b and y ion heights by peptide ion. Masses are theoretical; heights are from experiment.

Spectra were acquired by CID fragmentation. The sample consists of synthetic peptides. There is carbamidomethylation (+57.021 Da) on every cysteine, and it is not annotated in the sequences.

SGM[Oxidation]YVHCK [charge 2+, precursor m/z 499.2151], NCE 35
145.061	1	b2
147.113	4	y1
272.139	4	y4++
292.096	25	b3
307.143	87	y2
346.147	6	b6++
353.671	3	y5++
426.162	14	b7++
427.188	96	y6++
444.202	100	y3
455.159	21	b4
455.699	44	y7++
543.271	50	y4
554.228	26	b5
691.287	61	b6
706.334	93	y5
851.317	24	b7
853.370	6	y6
910.391	1	y7

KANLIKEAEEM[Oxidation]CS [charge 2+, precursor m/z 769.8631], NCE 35
266.081	6	y2
314.182	3	b3
399.248	2	b7++
413.116	11	y3
427.266	6	b4
499.287	1	b9++
500.192	2	y8++
540.350	23	b5
542.159	6	y4
613.276	2	y10++
637.326	14	b11++
668.445	17	b6
670.297	3	y11++
671.201	8	y5
705.816	9	y12++
717.342	100	b12++
742.238	23	y6
797.488	11	b7
868.525	12	b8
871.281	8	y7
997.568	22	b9
999.376	26	y8
1112.460	16	y9
1126.610	15	b10
1225.544	4	y10
1273.646	11	b11
1339.587	5	y11
1410.624	7	y12

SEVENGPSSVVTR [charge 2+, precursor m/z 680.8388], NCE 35
217.082	18	b2
276.167	33	y2
316.150	20	b3
373.214	1	y7++
375.235	45	y3
401.725	2	y8++
445.193	24	b4
458.746	4	y9++
474.303	22	y4
523.267	11	y10++
559.236	24	b5
561.336	15	y5
572.801	89	y11++
616.257	29	b6
637.323	2	y12++
648.367	7	y6
713.310	1	b7
745.420	100	y7
800.342	4	b8
802.442	99	y8
887.374	5	b9
916.485	91	y9
986.443	16	b10
1045.527	57	y10
1085.511	21	b11
1144.596	13	y11
1186.559	7	b12

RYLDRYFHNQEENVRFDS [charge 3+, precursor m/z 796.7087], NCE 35
312.161	1	y5++
320.172	1	b2
352.696	2	b5++
368.145	1	y3
369.182	1	y6++
433.256	2	b3
434.227	1	b6++
498.225	1	y8++
507.761	3	b7++
524.246	2	y4
548.283	21	b4
562.254	2	y9++
576.291	5	b8++
619.276	1	y10++
623.315	2	y5
633.312	7	b9++
687.805	9	y11++
697.342	5	b10++
704.384	2	b5
737.358	12	y6
761.863	100	b11++
826.384	5	b12++
842.871	1	y13++
866.400	7	y7
867.447	3	b6
883.406	11	b13++
920.922	36	y14++
932.940	4	b14++
978.435	3	y15++
995.443	4	y8
1014.516	1	b7
1034.977	2	y16++
1084.525	1	b16++
1116.509	9	y17++
1123.501	3	y9
1151.574	1	b8
1237.544	4	y10
1265.617	1	b9
1374.603	2	y11
1521.672	1	y12
1522.719	1	b11
1651.761	1	b12
1684.735	1	y13

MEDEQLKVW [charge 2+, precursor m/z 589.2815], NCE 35
205.097	34	y1
261.090	11	b2
273.176	1	y4++
304.166	27	y2
337.205	3	y5++
376.117	4	b3
401.727	1	y6++
432.261	27	y3
437.702	2	b7++
459.240	2	y7++
487.237	21	b8++
505.160	7	b4
523.761	3	y8++
545.345	18	y4
633.218	9	b5
673.403	10	y5
746.303	27	b6
802.446	7	y6
874.398	29	b7
917.473	31	y7
973.466	100	b8
1046.515	4	y8

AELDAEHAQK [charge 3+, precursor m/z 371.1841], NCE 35
138.089	2	y2++
147.113	3	y1
201.087	30	b2
242.137	3	y4++
275.171	2	y2
314.171	4	b3
346.208	1	y3
383.672	2	b7++
399.691	17	y7++
419.190	1	b8++
456.233	100	y8++
500.235	5	b5
520.754	10	y9++
612.310	1	y5
629.278	1	b6
683.347	1	y6
798.374	1	y7
837.374	1	b8

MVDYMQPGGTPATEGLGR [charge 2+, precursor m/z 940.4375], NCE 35
345.224	1	y3
346.143	3	b3
402.246	3	y4
451.241	1	y9++
508.262	1	y11++
509.206	4	b4
531.289	2	y5
620.818	2	y13++
632.336	3	y6
640.247	9	b5
686.338	1	y14++
703.373	1	y7
768.305	39	b6
800.426	21	y8
825.383	2	y16++
865.358	3	b7
901.474	4	y9
922.380	10	b8
958.495	4	y10
979.401	2	b9
1015.517	4	y11
1080.449	12	b10
1112.569	100	y12
1177.502	1	b11
1240.628	12	y13
1248.539	1	b12
1349.586	1	b13
1371.669	4	y14
1478.629	2	b14
1534.732	1	y15
1535.651	1	b15
1648.734	2	b16
1649.759	1	y16
1705.756	1	b17